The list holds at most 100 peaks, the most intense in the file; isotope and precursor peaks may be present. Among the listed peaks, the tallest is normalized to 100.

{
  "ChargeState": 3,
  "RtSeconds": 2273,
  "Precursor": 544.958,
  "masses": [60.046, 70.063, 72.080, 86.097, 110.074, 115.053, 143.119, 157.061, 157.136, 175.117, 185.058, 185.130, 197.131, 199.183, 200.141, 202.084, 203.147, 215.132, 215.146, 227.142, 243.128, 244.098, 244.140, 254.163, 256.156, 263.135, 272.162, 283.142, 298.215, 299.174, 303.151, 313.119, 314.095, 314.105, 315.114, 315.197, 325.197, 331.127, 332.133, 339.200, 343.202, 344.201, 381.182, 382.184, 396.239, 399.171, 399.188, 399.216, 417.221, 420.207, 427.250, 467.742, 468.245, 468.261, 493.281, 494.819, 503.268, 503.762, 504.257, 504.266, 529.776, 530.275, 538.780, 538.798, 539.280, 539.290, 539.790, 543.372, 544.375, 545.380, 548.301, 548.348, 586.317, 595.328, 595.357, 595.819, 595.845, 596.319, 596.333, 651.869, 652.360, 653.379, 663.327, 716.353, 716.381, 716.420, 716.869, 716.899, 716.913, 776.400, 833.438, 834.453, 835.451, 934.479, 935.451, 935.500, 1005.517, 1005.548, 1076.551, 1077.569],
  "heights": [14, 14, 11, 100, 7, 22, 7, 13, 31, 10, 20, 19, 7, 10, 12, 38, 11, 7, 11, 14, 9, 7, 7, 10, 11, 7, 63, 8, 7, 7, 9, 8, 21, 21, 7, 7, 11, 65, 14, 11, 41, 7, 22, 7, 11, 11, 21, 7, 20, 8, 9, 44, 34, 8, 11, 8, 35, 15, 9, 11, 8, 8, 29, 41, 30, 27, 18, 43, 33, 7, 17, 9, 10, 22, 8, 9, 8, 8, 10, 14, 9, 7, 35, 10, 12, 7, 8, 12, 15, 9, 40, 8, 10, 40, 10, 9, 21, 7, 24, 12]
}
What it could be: {"SNEILAATGIDKNMR": 0.99}
Elemental formula: C67H117N21O24S | Monoisotopic mass: 1631.8301 Da | Explained intensity: 54% | Source protein: Small ribosomal subunit protein uS13 (rpsM, A0QSL5) | Species: Mycolicibacterium smegmatis | Neutral mass: 1631.852 Da | Stretches of unproven order: S1-N2, N13-M14
Peak annotations: {"86.10": "immonium L/I", "331.13": "b(3)", "272.16": "int TGI", "467.74": "y(8) 2+", "343.20": "int ATGI", "833.44": "y(7)", "934.48": "y(8)", "202.08": "b(2)", "663.33": "y(5)", "503.27": "y(9) 2+", "468.25": "y(8) 2+ 13C", "157.14": "int LA-CO", "539.28": "p-NH3 3+", "538.78": "y(10) 2+", "539.29": "b(5)-H2O", "1076.55": "y(10)", "595.33": "y(11) 2+", "314.10": "b(3)-NH3", "1005.52": "y(9)", "185.06": "b(2)-NH3", "417.22": "y(7) 2+", "185.13": "int LA", "548.30": "y(4)", "651.87": "y(12) 2+", "332.13": "b(3) 13C", "716.38": "y(13) 2+", "175.12": "y(1)", "586.32": "y(11)-H2O 2+", "776.40": "y(6)", "529.78": "y(10)-H2O 2+", "530.28": "y(10)-NH3 2+", "313.12": "b(3)-H2O", "420.21": "y(3)", "298.22": "int ILA"}

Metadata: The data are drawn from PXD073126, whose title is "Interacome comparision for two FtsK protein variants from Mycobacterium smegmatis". The sample is from Mycolicibacterium smegmatis MKD8. The study asks which proteins interact with mycobacterial FtsK through its unusual N-terminal extension. Full-length FtsK and an N-terminally truncated FtsK (sFtsK), each C-terminally fused to HaloTag and expressed in Mycobacterium smegmatis, were pulled down with HaloTag beads. Their interactomes were compared by LC-MS/MS in four biological replicates each. The proteins underwent trypsin digestion. What were the spectra measured on? Synapt XS.